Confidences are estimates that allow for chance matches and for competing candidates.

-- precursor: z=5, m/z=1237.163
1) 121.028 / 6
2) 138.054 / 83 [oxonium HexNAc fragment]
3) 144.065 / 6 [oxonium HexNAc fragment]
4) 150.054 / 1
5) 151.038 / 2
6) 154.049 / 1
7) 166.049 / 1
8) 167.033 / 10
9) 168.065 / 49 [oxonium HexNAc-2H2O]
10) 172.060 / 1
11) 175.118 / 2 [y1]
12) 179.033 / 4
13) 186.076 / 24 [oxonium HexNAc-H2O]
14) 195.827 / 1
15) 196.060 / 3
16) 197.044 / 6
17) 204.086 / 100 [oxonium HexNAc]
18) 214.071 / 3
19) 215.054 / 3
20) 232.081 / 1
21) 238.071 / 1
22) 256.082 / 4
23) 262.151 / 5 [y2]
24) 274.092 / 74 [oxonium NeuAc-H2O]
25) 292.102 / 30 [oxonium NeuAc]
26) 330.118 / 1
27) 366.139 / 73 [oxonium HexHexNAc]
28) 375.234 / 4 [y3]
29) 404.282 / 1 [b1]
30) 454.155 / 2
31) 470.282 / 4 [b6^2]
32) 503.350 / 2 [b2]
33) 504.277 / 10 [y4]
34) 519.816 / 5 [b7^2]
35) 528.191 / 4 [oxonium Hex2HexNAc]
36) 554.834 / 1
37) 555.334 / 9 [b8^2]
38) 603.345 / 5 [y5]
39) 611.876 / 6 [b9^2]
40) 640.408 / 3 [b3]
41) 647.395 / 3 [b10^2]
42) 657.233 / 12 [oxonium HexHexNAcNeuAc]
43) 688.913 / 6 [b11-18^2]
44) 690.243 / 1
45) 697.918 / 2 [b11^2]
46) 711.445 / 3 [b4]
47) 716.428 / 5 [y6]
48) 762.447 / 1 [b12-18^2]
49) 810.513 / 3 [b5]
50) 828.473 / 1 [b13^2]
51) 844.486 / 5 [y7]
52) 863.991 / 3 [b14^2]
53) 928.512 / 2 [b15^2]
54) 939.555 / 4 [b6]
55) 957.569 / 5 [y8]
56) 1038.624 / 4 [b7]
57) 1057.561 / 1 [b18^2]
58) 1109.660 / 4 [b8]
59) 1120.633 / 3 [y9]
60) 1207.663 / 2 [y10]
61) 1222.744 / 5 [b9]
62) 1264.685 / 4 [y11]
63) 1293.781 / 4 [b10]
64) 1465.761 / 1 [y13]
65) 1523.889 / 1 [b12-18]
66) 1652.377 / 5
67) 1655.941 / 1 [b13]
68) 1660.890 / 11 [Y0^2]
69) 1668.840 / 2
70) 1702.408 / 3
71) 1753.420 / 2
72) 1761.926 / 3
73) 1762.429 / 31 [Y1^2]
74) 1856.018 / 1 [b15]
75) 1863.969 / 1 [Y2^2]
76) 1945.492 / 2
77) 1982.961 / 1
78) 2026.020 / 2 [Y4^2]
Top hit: [TMTpro]-VVHAVEVALATFNAESN[Glycan:HexNAc5Hex6NeuAc3]GSYLQLVEISR, probability 90%
Molecular formula: C251[13C]7H415N45[15N]2O125
Calculated monoisotopic mass: 6180.7738 Da

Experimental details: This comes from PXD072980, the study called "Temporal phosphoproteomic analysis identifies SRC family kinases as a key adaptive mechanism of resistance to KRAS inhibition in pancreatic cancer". Sample: Homo sapiens. The enzyme used for digestion was trypsin. Spectra from Orbitrap Exploris 480, fragmentation method HCD.